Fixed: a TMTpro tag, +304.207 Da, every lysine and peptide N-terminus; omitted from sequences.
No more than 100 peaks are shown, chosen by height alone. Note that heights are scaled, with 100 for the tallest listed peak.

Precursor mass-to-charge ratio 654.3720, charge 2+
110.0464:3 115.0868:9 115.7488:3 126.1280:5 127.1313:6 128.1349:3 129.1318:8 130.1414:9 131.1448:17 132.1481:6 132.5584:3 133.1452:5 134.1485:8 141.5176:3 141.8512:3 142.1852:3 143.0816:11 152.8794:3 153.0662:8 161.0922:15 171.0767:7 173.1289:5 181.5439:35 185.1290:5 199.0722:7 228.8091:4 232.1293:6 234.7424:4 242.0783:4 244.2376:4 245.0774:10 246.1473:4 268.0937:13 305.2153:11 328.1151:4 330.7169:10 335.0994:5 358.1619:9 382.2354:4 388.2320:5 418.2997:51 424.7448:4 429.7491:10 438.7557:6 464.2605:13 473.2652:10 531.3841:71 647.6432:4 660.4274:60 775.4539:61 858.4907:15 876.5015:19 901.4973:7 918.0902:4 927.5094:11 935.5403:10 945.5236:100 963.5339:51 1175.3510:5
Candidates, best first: {"LLEDTSIAAA": "99%"}
PTMs: only the fixed ones
Calculated monoisotopic mass: 1306.7305 Da
Bond coverage: 8 of 9
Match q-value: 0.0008
Protein: Trafficking protein particle complex subunit 11 (Trappc11, B2RXC1)
Species: Mus musculus
Observed mass: 1306.729 Da
Stretches of unproven order: none
Peak identities: b6-18 (945.52), b2 (531.38), b4 (775.45), b3 (660.43), b1 (418.30), b6 (963.53), b5 (876.50), tag reporter (131.14), b5-18 (858.49), y2 (161.09), y2-18 (143.08), intact tag (305.22), a6 (935.54), int ED (245.08), tag reporter (130.14), int LED (358.16), tag reporter (129.13), tag reporter (134.15), tag reporter (132.15), tag reporter (127.13), y3 (232.13), tag reporter (126.13), tag reporter (133.15), int IA (185.13), tag reporter (128.13)

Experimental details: The material is from Mus musculus. Cortex synaptic (Triton-insoluble) fraction; urea/thiourea extraction, barocycler trypsin digestion, TMTpro 16plex labelling, high-pH reversed-phase fractionation with concatenation; nanoLC C18 on Orbitrap Eclipse with FAIMS (CV -45/-60/-75), HCD MS2. Experimental condition: strain: Ts65Dn x B6C3F1 offspring; material: cerebral cortex synaptic fraction; extract: Triton-insoluble synaptic fraction. Proteins were subjected to digestion with trypsin.